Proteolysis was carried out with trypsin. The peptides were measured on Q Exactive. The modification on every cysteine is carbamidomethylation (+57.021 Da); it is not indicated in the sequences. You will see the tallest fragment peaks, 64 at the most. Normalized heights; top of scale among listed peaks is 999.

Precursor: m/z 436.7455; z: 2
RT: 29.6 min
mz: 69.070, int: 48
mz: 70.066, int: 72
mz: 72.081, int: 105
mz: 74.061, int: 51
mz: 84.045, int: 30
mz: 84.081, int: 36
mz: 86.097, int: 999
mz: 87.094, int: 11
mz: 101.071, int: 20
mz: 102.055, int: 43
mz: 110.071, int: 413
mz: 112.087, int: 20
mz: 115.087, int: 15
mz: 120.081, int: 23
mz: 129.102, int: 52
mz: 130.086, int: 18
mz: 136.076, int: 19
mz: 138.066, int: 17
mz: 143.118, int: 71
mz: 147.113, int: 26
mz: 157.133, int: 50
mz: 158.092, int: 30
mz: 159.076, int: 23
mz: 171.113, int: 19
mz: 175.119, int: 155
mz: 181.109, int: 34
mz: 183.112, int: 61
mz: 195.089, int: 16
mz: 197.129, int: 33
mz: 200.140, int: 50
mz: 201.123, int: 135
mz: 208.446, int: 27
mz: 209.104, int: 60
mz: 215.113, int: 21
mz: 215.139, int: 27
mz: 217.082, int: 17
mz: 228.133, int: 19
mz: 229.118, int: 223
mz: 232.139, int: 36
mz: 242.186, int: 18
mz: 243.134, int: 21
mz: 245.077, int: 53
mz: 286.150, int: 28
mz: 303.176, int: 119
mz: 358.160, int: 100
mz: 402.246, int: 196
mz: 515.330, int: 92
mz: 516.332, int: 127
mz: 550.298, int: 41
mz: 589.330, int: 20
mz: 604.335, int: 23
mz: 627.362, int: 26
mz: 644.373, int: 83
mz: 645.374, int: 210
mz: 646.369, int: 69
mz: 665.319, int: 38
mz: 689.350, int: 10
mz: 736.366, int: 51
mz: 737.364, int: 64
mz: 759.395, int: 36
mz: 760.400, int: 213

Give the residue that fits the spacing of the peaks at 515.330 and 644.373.
The spacing comes out at 129.043. That corresponds to glutamate (E), residue mass 129.043.

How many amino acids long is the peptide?
8 residues long.

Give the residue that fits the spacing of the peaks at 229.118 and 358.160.
It works out to 129.042, which fits glutamate (E) (residue mass 129.043).

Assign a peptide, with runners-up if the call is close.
{"IDEIVAGR": "good, 90%", "DIELVAGR": "speculative, 5%"}
More than one peptide fits the precursor and some of the fragments.

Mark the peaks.
72.081 = imm. V; 84.045 = imm. E-H2O; 86.097 = imm. L/I; 102.055 = imm. E; 112.087 = imm. R-NH3; 143.118 = internal-VA-CO; 158.092 = y1-NH3; 171.113 = internal-VA; 175.119 = y1; 201.123 = a2; 215.113 = y2-NH3; 215.139 = internal-EI-CO; 217.082 = internal-DE-CO; 228.133 = internal-VAG; 229.118 = b2; 232.139 = y2; 243.134 = internal-EI; 245.077 = internal-DE; 286.150 = y3-NH3; 303.176 = y3; 358.160 = b3; 402.246 = y4; 515.330 = y5; 644.373 = y6; 759.395 = y7

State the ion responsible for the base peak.
m/z 86.097 is labelled imm. L/I, which refers to the immonium ion of leucine or isoleucine.

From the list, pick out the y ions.
y1, y2, y3, y4, y5, y6 and y7.